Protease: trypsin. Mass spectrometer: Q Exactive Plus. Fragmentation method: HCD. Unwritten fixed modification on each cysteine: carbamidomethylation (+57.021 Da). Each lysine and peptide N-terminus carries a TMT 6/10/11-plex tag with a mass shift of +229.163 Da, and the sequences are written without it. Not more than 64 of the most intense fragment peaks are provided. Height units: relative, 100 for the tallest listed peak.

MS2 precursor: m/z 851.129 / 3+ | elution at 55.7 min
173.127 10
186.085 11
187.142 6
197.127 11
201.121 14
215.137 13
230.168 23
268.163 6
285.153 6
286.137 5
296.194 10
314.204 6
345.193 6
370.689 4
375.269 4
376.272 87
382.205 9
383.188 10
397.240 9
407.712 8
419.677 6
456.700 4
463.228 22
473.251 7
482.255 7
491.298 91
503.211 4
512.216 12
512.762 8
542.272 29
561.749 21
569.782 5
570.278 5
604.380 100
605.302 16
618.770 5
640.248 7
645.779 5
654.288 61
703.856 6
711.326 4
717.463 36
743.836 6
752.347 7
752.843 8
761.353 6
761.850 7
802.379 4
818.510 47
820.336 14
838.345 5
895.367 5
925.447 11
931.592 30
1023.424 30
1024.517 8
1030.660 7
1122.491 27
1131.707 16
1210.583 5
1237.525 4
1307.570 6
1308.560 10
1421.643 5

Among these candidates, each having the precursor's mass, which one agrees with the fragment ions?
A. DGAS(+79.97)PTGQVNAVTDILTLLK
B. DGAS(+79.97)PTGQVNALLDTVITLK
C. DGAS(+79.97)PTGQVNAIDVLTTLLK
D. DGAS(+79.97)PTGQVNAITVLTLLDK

DGAS(+79.97)PTGQVNAITVLTLLDK, candidate D.

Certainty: confident, 99%
Peaks accounted for: TV-CO internal 173.13, GQ internal 186.09, IT-CO internal 187.14, IT-H2O internal 197.13, TV internal 201.12, IT internal 215.14, intact tag 230.17, GQV internal 285.15, ITV-H2O internal 296.19, ITV internal 314.20, b(1) 345.19, y(1) 376.27, b(3) 473.25, y(2) 491.30, b(4)-H3PO4 542.27, y(3) 604.38, b(4) 640.25, y(4) 717.46, y(5) 818.51, b(6)-H2O 820.34, b(6) 838.35, b(7) 895.37, b(8)-H3PO4 925.45, y(6) 931.59, b(8) 1023.42, b(9)-H3PO4 1024.52, y(7) 1030.66, b(9) 1122.49, y(8) 1131.71, b(11) 1307.57